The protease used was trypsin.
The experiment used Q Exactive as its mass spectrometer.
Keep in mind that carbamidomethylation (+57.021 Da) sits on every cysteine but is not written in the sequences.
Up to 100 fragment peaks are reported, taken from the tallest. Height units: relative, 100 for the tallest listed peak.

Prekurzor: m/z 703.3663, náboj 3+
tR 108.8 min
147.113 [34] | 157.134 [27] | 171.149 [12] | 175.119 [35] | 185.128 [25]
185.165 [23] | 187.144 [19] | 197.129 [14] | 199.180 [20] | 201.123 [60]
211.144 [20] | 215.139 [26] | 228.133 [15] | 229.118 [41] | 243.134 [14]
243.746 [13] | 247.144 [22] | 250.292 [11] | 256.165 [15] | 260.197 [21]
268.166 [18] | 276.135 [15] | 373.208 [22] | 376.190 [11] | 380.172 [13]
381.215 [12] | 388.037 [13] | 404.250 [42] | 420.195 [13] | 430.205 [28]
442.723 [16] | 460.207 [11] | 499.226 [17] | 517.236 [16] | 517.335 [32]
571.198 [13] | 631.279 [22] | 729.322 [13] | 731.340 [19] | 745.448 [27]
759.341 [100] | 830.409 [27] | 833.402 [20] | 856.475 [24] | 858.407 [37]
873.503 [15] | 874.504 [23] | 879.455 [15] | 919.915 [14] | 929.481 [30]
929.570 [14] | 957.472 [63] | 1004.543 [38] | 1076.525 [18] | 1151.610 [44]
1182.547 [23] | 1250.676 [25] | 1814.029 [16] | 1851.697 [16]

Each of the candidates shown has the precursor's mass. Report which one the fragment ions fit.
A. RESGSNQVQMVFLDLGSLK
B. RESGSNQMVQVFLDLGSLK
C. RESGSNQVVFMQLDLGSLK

Option C, RESGSNQVVFMQLDLGSLK. Ion matches (b and y): 12 for A, 10 for B and 16 for C.

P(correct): 99%
Annotated peaks: 759.341 is b_7, 957.472 is b_9, 201.123 is internal SL, 1151.610 is y_10, 404.250 is y_4, 229.118 is internal LD, 1004.543 is y_9, 858.407 is b_8, 147.113 is y_1, 517.335 is y_5, 929.481 is a_9, 430.205 is b_4, 745.448 is y_7, 830.409 is a_8, 1250.676 is y_11, 856.475 is y_8-NH3, 247.144 is internal VF, 631.279 is b_6, 260.197 is y_2, 731.340 is a_7, 499.226 is b_5-H2O, 517.236 is b_5, 873.503 is y_8, 228.133 is internal QV, 380.172 is b_7²⁺